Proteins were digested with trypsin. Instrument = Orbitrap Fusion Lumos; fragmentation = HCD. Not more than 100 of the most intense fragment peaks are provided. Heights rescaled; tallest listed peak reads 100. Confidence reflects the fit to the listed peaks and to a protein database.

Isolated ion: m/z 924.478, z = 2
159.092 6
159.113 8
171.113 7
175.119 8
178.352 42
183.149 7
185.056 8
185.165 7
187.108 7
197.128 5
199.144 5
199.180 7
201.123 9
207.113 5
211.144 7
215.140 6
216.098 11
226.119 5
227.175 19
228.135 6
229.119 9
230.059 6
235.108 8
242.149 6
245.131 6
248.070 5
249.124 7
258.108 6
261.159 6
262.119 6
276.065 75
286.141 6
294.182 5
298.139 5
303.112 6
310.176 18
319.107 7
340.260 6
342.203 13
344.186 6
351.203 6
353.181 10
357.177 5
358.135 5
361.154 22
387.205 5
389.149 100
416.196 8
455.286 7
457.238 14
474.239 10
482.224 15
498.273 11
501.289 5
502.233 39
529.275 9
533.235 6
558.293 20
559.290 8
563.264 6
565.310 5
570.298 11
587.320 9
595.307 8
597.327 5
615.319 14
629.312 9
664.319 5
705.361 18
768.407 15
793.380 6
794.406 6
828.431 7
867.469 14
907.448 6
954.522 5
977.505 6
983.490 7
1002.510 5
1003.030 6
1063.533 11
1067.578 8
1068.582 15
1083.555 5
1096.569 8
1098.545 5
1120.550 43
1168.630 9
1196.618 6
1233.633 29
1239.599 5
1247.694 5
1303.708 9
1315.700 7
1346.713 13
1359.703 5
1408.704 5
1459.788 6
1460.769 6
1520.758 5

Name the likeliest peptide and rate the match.
C(+57.02)DILLLGGGMIFTFYK (very strong)

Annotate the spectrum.
389.149 b3+, 276.065 b2+, 1120.550 y10+, 502.233 b4+, 1233.633 y11+, 361.154 a3+, 558.293 y4+, 227.175 IL internal, 310.176 y2+, 705.361 y5+, 615.319 b5+, 1346.713 y12+, 342.203 DIL internal, 1063.533 y9+, 474.239 a4+, 587.320 a5+, 229.119 DI internal, 201.123 DI-CO internal, 199.180 IL-CO internal, 455.286 DILL internal, 171.113 LG internal, 249.124 FT internal, 261.159 IF internal, 340.260 ILL internal, 303.112 GGGM internal, 228.135 LGG internal, 245.131 MI internal, 1520.758 b14-H2O+, 248.070 a2+

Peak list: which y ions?
y2, y4, y5, y9, y10, y11 and y12.

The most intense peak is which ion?
The identity of the m/z 389.149 peak is b3+: the first 3 residues (CDI), charge 1+.